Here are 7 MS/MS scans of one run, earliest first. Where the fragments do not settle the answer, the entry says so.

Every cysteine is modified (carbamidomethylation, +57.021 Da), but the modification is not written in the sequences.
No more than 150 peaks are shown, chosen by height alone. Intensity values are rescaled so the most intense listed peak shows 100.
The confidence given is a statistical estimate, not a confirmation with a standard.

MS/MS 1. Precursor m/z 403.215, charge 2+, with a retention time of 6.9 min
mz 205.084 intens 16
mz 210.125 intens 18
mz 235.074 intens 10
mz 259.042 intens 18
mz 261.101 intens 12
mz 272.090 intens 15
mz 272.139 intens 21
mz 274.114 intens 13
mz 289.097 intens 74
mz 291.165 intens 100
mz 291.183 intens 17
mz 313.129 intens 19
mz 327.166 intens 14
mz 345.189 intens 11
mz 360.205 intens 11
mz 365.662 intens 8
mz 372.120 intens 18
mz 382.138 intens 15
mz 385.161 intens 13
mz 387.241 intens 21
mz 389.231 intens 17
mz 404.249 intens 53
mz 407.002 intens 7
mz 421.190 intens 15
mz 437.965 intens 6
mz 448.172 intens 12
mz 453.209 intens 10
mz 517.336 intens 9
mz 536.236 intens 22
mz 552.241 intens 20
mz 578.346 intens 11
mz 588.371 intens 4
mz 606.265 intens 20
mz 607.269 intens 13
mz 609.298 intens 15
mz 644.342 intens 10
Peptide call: CGAIISGK - 0.30
Measured neutral mass: 804.415 Da
Identified fragments: 261.101 a_3, 289.097 b_3, 291.165 y_3, 517.336 y_5, 588.371 y_6

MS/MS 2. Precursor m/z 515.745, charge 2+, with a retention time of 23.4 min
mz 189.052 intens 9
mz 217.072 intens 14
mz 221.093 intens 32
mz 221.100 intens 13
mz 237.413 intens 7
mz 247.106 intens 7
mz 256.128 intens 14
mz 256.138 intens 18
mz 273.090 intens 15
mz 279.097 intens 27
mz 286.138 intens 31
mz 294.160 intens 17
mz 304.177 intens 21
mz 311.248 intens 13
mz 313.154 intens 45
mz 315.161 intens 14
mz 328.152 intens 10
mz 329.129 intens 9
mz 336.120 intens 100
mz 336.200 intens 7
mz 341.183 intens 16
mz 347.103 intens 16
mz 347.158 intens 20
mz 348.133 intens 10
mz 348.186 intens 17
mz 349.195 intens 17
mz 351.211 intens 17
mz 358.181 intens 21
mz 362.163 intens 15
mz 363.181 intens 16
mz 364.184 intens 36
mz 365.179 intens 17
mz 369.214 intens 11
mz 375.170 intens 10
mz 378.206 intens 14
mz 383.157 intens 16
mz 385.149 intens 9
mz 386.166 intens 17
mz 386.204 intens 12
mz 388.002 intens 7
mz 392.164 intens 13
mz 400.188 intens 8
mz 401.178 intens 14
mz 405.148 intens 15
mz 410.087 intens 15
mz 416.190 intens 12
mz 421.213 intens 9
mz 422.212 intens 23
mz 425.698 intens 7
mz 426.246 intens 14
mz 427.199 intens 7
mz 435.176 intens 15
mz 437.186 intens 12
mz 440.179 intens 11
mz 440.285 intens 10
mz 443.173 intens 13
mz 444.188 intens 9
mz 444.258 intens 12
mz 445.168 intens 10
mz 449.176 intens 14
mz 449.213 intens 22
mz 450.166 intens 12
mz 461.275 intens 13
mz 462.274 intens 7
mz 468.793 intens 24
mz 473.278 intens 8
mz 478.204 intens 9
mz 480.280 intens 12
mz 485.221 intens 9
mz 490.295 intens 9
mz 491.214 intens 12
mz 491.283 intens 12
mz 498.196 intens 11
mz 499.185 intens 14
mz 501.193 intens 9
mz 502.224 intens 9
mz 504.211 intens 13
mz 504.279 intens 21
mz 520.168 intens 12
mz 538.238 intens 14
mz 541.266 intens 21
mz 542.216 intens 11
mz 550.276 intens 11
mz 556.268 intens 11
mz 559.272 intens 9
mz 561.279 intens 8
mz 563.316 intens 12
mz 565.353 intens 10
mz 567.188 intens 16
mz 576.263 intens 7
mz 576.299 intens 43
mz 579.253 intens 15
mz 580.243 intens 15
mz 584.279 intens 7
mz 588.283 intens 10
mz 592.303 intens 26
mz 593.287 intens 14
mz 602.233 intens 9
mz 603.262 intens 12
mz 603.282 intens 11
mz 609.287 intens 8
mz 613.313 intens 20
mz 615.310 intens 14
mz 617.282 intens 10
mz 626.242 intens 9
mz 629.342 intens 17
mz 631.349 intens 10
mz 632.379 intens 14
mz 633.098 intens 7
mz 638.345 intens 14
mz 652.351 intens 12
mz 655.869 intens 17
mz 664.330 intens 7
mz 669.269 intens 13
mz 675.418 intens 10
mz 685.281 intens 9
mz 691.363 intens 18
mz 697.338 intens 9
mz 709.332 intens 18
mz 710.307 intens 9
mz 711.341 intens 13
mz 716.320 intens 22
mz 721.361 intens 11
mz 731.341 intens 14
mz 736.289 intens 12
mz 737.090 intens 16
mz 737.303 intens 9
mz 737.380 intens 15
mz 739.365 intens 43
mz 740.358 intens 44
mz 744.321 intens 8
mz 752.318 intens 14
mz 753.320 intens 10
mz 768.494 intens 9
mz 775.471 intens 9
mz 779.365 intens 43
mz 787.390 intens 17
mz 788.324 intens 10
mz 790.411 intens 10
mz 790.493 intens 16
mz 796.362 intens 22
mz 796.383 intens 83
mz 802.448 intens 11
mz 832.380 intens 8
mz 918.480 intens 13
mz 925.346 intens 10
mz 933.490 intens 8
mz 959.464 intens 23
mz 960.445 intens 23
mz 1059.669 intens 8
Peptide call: AYGYDINSK - 0.95
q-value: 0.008
Measured neutral mass: 1029.475 Da
Identified fragments: 348.186 y_3, 437.186 b_4-H2O, 461.275 y_4, 462.274 y_4 13C, 559.272 y_5-NH3, 576.299 y_5, 721.361 y_6-H2O, 739.365 y_6, 779.365 y_7-NH3, 796.383 y_7, 959.464 y_8

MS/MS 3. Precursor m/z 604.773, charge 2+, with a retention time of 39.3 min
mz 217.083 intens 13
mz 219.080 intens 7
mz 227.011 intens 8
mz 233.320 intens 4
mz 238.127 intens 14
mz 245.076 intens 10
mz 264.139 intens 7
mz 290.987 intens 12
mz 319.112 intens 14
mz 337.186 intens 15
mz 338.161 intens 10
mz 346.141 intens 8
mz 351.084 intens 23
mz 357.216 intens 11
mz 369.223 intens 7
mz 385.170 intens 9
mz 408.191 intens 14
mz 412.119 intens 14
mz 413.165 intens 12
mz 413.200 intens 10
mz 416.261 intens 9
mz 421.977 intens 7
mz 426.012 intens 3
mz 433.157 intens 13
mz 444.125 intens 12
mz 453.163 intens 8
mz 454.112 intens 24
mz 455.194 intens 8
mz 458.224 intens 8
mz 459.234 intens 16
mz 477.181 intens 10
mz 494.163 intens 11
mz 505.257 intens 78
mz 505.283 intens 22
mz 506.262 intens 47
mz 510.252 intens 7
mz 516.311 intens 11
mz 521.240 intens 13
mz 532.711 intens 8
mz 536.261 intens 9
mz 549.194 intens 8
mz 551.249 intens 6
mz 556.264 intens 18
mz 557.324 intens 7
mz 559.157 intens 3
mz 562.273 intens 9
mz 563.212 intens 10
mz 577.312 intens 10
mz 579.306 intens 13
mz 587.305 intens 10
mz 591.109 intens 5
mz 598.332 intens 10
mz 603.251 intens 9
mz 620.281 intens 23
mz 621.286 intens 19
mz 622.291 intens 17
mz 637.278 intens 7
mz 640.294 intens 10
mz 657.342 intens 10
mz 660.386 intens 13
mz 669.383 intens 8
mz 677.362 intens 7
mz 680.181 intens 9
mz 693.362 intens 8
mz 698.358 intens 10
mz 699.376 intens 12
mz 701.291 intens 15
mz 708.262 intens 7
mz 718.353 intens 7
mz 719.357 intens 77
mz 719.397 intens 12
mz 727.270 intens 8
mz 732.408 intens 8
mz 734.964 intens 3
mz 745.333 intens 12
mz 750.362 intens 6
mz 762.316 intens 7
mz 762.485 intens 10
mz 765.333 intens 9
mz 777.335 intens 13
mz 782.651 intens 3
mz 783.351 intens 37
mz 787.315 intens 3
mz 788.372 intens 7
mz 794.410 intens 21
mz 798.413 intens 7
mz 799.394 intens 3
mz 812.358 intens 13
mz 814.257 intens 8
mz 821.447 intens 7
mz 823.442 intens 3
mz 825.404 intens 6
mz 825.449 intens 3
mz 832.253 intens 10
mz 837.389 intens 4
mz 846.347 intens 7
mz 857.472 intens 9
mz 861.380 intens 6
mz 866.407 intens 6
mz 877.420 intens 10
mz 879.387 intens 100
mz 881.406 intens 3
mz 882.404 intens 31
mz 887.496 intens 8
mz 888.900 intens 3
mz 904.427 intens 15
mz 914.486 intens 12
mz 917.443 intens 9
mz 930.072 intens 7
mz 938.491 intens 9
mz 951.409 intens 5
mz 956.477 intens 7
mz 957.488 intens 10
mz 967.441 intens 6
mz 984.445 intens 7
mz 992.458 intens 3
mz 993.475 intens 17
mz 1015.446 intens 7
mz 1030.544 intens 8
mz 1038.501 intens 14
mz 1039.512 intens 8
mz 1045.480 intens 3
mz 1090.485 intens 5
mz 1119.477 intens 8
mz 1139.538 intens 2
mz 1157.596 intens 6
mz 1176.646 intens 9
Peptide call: TDICVDGICR - 0.85
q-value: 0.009
Measured neutral mass: 1207.531 Da
Identified fragments: 217.083 b_2, 505.257 y_4, 506.262 y_4 13C, 620.281 y_5, 621.286 y_5 13C, 719.357 y_6, 861.380 y_7-H2O, 879.387 y_7, 992.458 y_8, 1090.485 y_9-NH3

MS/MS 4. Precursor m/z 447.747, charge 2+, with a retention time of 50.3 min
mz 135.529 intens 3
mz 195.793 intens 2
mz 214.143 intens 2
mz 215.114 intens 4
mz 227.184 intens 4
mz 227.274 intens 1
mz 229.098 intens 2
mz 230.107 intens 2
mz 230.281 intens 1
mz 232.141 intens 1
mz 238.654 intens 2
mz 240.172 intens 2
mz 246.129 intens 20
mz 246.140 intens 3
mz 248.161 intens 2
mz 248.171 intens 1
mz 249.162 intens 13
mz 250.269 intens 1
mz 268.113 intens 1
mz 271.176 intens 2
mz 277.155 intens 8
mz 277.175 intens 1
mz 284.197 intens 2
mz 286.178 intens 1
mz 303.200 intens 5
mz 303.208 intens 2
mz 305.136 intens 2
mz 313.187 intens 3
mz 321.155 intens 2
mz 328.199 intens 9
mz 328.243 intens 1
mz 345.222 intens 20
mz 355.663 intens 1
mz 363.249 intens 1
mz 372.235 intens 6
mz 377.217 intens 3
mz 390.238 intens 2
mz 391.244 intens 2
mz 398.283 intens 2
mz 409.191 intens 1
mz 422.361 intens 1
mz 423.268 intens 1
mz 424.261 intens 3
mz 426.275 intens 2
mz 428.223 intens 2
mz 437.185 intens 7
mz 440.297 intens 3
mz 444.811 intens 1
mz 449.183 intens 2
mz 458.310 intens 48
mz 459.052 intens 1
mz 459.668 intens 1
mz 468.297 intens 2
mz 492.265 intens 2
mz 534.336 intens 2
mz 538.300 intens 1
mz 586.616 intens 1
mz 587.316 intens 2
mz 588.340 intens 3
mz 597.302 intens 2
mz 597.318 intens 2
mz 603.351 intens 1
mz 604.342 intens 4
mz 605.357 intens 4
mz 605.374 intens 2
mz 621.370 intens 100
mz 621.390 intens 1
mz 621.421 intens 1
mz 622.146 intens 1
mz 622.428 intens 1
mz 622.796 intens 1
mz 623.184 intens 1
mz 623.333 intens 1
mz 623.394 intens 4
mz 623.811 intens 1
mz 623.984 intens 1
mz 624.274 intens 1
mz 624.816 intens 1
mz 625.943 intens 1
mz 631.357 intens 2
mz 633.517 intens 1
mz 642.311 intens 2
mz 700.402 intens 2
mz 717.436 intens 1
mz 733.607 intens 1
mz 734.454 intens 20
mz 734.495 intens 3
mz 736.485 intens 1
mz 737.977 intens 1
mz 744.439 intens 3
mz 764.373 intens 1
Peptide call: CLYLLGR - 0.90
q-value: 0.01
Measured neutral mass: 893.479 Da
Identified fragments: 215.114 y_2-NH3, 232.141 y_2, 246.129 a_2, 277.155 LY internal, 284.197 LLG internal, 328.199 y_3-NH3, 345.222 y_3, 390.238 LYL internal, 409.191 a_3, 437.185 b_3, 440.297 y_4-H2O, 458.310 y_4, 604.342 y_5-NH3, 621.370 y_5, 717.436 y_6-NH3, 734.454 y_6

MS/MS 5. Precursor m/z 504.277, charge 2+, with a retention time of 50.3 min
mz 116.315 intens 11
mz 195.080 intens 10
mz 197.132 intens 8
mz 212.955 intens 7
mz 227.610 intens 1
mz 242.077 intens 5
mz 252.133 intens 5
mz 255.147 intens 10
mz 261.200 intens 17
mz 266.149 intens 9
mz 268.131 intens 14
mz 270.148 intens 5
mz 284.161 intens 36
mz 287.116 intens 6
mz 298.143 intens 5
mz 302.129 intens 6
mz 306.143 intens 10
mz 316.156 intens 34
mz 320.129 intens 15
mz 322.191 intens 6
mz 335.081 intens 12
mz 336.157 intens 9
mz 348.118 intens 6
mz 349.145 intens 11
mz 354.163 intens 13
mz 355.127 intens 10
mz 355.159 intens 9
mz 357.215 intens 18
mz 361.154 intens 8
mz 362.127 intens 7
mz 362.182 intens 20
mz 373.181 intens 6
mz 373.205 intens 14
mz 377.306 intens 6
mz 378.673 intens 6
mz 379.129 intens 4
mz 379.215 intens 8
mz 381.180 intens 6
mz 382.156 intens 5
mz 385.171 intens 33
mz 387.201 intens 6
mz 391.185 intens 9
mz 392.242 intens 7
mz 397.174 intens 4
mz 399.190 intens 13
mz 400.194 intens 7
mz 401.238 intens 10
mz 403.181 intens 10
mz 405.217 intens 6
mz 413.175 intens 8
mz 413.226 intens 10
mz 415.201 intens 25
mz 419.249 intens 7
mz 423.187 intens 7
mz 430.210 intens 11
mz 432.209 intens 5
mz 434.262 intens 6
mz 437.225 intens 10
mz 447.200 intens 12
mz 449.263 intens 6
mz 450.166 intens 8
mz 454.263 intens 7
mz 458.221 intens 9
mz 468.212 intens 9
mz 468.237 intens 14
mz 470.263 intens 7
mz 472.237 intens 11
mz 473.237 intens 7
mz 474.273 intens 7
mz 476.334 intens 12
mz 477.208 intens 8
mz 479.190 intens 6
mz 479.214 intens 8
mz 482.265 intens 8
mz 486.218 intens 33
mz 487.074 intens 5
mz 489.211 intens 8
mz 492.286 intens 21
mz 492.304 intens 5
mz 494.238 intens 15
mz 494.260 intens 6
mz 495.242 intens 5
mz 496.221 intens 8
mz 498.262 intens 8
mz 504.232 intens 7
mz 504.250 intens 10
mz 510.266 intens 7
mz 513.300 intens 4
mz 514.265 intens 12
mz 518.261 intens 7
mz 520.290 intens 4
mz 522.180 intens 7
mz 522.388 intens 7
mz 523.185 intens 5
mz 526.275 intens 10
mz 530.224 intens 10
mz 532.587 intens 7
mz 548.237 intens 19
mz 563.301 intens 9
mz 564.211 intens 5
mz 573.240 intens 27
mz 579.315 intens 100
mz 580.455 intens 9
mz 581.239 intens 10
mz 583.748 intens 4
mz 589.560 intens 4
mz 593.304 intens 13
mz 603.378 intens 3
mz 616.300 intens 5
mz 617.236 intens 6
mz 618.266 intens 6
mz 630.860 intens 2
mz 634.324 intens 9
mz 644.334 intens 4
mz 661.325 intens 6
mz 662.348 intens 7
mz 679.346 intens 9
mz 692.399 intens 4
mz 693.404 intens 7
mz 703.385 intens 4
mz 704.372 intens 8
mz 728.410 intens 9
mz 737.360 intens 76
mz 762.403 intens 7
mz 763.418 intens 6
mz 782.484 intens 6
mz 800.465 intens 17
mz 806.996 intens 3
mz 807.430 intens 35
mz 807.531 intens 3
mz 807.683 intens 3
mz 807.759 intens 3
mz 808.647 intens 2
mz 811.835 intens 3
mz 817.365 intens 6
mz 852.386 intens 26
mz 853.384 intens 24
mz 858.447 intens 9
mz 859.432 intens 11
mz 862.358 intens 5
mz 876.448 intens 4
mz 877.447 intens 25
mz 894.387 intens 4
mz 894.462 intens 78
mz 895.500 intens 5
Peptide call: LSDISTMLK - 0.70
Measured neutral mass: 1006.539 Da
Identified fragments: 298.143 b_3-H2O, 320.129 STM internal, 403.181 SDIS internal, 474.273 y_4-H2O, 492.286 y_4, 498.262 b_5-H2O, 579.315 y_5, 692.399 y_6, 807.430 y_7, 876.448 y_8-H2O, 894.462 y_8

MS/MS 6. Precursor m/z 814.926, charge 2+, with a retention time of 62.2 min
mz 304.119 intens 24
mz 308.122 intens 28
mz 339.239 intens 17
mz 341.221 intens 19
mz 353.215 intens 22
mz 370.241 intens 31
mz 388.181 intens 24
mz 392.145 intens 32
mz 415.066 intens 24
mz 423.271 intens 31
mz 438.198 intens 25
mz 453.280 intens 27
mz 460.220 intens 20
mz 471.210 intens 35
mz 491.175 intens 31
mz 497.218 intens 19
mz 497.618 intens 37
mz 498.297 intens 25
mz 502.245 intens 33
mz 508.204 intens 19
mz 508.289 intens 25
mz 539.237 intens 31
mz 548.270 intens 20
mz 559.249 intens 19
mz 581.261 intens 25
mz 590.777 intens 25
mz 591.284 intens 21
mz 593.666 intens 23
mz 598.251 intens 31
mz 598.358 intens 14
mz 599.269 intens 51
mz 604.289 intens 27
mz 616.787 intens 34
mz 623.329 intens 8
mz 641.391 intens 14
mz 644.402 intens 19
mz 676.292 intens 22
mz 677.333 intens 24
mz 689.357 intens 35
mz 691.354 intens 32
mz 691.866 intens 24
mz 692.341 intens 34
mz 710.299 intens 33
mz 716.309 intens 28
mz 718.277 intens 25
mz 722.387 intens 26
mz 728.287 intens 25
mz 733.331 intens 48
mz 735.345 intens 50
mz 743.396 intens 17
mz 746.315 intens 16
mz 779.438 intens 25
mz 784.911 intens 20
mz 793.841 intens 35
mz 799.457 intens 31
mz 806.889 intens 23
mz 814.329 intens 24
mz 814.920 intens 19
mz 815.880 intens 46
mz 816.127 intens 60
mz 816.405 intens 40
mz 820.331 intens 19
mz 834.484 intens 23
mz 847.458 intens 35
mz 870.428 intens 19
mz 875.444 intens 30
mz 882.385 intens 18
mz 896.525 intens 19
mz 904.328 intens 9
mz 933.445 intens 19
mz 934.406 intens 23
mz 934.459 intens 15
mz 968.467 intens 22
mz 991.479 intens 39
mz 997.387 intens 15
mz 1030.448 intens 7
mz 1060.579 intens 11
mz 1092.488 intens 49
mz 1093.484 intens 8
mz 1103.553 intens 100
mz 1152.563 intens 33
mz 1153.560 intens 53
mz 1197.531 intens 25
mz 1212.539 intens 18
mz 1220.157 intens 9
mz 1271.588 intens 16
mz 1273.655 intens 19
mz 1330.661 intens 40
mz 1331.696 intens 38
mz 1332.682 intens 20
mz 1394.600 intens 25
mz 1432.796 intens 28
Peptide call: GAGIGGLGITVEGPSESK - 0.90
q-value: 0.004
Measured neutral mass: 1627.837 Da
Identified fragments: 508.289 b_7-H2O, 604.289 y_6, 716.309 y_7-NH3, 722.387 y_15++, 733.331 y_7, 779.438 b_10-H2O, 814.920 precursor++, 896.525 b_11, 933.445 y_9, 1103.553 y_11, 1273.655 y_13, 1330.661 y_14

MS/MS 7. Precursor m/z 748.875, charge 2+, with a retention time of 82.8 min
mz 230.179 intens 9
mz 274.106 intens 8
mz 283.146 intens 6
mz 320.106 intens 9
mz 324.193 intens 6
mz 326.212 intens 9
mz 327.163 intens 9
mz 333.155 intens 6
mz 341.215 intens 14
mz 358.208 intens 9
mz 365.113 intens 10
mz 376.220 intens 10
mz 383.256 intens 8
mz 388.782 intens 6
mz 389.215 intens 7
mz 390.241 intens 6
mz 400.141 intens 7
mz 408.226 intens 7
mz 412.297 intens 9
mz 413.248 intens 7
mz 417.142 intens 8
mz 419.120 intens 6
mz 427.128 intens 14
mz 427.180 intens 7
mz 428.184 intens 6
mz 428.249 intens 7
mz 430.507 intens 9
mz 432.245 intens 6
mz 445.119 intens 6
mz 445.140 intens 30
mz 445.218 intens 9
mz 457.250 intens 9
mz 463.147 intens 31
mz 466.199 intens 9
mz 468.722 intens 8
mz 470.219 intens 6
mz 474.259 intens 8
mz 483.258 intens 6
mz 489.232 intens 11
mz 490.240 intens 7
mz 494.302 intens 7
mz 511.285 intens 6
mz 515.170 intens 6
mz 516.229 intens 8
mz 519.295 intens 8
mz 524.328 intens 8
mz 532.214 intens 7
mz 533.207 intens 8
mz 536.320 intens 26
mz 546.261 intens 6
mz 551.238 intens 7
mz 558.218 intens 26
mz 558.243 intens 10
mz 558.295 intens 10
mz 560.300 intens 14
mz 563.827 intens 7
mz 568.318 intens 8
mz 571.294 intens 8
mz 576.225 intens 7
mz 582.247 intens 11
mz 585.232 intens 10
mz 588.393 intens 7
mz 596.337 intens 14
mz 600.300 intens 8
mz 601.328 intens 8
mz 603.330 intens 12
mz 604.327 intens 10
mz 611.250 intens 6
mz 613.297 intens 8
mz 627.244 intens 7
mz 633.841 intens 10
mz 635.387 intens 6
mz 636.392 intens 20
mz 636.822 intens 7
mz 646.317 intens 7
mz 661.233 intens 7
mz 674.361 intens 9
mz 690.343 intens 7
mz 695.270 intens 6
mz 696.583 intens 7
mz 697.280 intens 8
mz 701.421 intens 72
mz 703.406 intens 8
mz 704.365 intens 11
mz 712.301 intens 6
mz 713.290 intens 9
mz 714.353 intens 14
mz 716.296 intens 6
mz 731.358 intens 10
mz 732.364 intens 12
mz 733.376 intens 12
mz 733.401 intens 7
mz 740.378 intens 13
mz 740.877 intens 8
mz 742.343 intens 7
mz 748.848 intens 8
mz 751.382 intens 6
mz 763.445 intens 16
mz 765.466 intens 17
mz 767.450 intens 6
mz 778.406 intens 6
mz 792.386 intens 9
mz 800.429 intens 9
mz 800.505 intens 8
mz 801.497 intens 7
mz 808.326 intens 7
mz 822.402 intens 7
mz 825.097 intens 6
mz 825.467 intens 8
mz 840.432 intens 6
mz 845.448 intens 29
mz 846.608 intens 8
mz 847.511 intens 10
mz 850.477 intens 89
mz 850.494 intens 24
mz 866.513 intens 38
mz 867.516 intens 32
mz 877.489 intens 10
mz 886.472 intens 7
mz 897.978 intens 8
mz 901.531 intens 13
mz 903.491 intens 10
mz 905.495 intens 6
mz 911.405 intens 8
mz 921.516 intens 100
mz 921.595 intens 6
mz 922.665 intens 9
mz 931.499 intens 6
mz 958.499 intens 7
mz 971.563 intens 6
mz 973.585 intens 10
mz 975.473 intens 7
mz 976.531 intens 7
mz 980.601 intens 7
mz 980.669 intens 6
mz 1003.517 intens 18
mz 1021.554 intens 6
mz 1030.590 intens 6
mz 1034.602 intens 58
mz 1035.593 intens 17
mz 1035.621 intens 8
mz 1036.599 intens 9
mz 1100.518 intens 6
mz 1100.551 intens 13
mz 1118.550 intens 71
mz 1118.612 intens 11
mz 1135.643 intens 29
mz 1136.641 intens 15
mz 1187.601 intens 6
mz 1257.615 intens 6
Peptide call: DDMTLASQVLTFR - 0.99
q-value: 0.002
Measured neutral mass: 1495.735 Da
Identified fragments: 341.215 QVL internal, 428.249 SQVL internal, 445.140 b_4-H2O, 463.147 b_4, 519.295 y_4-NH3, 536.320 y_4, 558.218 b_5-H2O, 568.318 y_10++, 576.225 b_5, 633.841 y_11++, 635.387 y_5, 716.296 b_7-H2O, 763.445 y_6, 850.477 y_7, 903.491 y_8-H2O, 921.516 y_8, 1034.602 y_9, 1118.612 y_10-NH3, 1135.643 y_10, 1136.641 y_10 13C

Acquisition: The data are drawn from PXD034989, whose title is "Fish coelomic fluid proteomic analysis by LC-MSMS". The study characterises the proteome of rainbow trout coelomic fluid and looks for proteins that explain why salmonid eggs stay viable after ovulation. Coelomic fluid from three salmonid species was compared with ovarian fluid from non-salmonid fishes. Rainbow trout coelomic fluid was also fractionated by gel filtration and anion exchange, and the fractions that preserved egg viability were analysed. Digestion: trypsin. Mass spectrometer: timsTOF Pro.